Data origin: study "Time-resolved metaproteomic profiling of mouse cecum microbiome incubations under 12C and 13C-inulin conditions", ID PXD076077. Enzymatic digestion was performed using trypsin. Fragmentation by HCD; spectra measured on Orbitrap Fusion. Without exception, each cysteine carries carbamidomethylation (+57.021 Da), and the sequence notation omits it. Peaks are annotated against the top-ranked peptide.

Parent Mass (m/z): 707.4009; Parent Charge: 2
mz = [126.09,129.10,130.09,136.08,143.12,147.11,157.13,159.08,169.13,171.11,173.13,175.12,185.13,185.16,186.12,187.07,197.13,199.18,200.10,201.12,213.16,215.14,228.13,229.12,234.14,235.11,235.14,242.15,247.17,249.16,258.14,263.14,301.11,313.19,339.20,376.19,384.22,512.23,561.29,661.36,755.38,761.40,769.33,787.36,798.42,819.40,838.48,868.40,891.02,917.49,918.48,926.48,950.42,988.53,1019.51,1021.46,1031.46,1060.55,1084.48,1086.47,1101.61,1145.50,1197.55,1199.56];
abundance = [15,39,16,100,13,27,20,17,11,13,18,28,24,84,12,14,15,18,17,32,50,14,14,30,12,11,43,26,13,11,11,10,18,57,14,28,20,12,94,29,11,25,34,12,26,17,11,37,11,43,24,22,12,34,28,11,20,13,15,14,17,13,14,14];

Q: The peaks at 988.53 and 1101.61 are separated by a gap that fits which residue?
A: The spacing comes out at 113.08. That corresponds to leucine or isoleucine (L/I), residue mass 113.08.

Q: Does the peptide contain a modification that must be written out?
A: Nope.

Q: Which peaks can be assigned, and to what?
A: 147.11 [y1 +K], 561.29 [y5], 761.40 [y7 +TV], 917.49 [y9 +GV], 988.53 [y10 +A], 1101.61 [y11 +L], 185.13 [b2 +IA], 313.19 [b3 +Q], 129.10 [y1-18], 130.09 [y1-17], 157.13 [a2], 228.13 [internal-AGV], 242.15 [internal-LAG], 258.14 [internal-GVT], 384.22 [internal-AQLA]

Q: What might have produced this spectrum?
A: IAQLAGVTVPESTK
How sure: 0.99

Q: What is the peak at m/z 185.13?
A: At m/z 185.13: b2, corresponding to the first 2 residues (IA), charge 1+.

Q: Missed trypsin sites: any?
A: There are none.